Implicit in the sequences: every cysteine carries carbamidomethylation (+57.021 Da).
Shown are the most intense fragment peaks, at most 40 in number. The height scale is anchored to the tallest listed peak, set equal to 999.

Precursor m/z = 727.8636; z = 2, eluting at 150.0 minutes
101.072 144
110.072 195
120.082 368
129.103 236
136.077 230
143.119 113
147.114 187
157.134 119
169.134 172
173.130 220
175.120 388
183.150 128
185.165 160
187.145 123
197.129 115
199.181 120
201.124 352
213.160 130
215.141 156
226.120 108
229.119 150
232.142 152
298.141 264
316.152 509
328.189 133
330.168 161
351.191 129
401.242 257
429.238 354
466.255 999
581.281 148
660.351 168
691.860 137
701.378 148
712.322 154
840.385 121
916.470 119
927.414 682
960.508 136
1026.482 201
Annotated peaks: y1 +R at 175.12, y2 +G at 232.14, y4 +PH at 466.26, y5 +D at 581.28, y6 +M at 712.32, y7 +Q at 840.39, y8 +S at 927.41, y9 +V at 1026.48, b2 +VT at 201.12, b3 +D at 316.15, b4 +L at 429.24, y3-18 at 351.19, b3-18 at 298.14, a2 at 173.13, a4 at 401.24, LV-28 internal at 185.17, LV internal at 213.16, DL internal at 229.12, DLV internal at 328.19, TDL internal at 330.17, imm. Q at 101.07, imm. H at 110.07
Hits:
* VTDLVSQMDPHGR, probability 99%
Elemental formula: C60H99N19O21S
Share of listed intensity explained: 68%
Bond coverage: 10 of 12
Organism: Homo sapiens
Neutral mass: 1453.713 Da
Order taken from the database: V1-T2, P10-H11

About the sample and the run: Organism(s): Homo sapiens. Sample conditions: method: Q Exactive, LC-MS/MS. The peptide ions were fragmented by HCD.